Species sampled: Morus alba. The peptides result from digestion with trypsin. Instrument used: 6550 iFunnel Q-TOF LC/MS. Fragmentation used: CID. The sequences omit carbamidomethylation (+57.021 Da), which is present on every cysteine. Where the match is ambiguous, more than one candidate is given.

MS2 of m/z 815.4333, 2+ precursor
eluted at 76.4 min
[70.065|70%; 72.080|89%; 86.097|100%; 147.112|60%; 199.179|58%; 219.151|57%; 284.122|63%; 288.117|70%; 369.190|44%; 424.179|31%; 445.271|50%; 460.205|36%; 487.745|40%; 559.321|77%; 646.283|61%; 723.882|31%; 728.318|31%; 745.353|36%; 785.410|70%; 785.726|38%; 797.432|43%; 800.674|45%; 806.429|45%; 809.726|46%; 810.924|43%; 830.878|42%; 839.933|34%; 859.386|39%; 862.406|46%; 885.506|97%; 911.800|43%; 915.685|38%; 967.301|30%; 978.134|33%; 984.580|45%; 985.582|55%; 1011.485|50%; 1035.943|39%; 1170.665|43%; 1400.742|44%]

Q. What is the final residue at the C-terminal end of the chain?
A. K, that is, lysine.

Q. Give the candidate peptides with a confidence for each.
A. ASAETWVNLVNGLQK
P(correct): 99%
Close rivals: -

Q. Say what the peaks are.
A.
| m/z | ion |
|---|---|
| 86.097 | imm. L/I |
| 885.506 | y8 |
| 72.080 | imm. V |
| 559.321 | y5 |
| 288.117 | int SAE |
| 646.283 | b6 |
| 147.112 | y1 |
| 985.582 | y9 13C |
| 445.271 | y4 |
| 806.429 | prec-H2O 2+ |
| 984.580 | y9 |
| 1400.742 | y12 |
| 1170.665 | y10 |
| 859.386 | b8 |
| 460.205 | b5 |
| 745.353 | b7 |

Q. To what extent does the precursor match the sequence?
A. Against the calculated m/z of 815.4334, the error is -0.1 ppm.

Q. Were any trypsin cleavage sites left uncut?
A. None were missed.